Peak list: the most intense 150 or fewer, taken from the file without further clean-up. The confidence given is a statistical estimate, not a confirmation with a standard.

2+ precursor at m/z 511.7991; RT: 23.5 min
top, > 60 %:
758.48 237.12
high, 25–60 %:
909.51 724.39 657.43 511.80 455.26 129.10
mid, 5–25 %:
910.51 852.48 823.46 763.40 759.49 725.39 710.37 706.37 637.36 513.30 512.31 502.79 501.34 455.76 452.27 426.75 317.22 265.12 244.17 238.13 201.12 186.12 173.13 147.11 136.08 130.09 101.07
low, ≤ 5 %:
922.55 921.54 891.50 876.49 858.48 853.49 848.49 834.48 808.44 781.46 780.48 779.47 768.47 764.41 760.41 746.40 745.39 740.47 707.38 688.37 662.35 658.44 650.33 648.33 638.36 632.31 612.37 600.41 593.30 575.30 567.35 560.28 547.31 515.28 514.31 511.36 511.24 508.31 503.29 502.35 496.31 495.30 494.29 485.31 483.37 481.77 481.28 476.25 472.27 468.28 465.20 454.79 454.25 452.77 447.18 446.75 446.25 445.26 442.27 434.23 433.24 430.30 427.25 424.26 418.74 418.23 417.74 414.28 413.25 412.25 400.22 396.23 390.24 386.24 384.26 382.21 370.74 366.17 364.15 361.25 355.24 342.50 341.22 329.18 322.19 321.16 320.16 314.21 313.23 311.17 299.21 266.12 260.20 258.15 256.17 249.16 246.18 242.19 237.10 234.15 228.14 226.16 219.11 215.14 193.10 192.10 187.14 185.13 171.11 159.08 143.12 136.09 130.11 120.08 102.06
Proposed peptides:
  TYTGVALAVK, 0.99
Precursor error: +2.8 ppm
Explained intensity: 53%
Bonds covered: 9 of 9
Protein's organism: Cellulophaga lytica
Measured neutral mass: 1021.584 Da
Peak annotations: 129.10 = y1-H2O | 130.09 = y1-NH3 | 130.11 = y1-H2O iso1 | 136.08 = immonium Y | 143.12 = int(VA-CO) | 147.11 = y1 | 159.08 = int(TG) | 171.11 = int(VA) | 185.13 = int(AL) | 228.14 = int(GVA) | 237.12 = a2 | 238.13 = a2 iso1 | 246.18 = y2 | 256.17 = int(ALA) | 258.15 = int(TGV) | 265.12 = b2 | 266.12 = b2 iso1 | 299.21 = y3-H2O | 317.22 = y3 | 329.18 = int(TGVA) | 341.22 = int(GVAL) | 355.24 = int(VALA) | 366.17 = b3 | 370.74 = y8-H2O²⁺ | 430.30 = y4 | 452.27 = y9-H2O²⁺ | 452.77 = y9-H2O²⁺ iso1 | 501.34 = y5 | 502.35 = y5 iso1 | 502.79 = precursor-H2O²⁺ | 503.29 = precursor-H2O²⁺ iso1 | 511.80 = precursor²⁺ | 593.30 = b6 | 600.41 = y6 | 657.43 = y7 | 688.37 = b7-H2O | 706.37 = b7 | 707.38 = b7 iso1 | 740.47 = y8-H2O | 758.48 = y8 | 759.49 = y8 iso1 | 848.49 = a9 | 858.48 = b9-H2O | 876.49 = b9 | 921.54 = y9 | 922.55 = y9 iso1

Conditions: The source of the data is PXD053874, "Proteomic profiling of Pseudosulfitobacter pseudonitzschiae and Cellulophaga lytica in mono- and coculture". Organisms in this study: Cellulophaga lytica and Pseudosulfitobacter pseudonitzschiae. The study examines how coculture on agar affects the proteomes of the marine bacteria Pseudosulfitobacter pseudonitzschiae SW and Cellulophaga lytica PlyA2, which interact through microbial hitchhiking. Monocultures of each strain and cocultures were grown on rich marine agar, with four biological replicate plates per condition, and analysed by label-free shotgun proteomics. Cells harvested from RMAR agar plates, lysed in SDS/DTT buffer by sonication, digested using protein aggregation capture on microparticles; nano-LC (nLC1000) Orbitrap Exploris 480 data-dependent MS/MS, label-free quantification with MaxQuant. Digestion: trypsin. Recorded with HCD fragmentation (instrument: Orbitrap Exploris 480).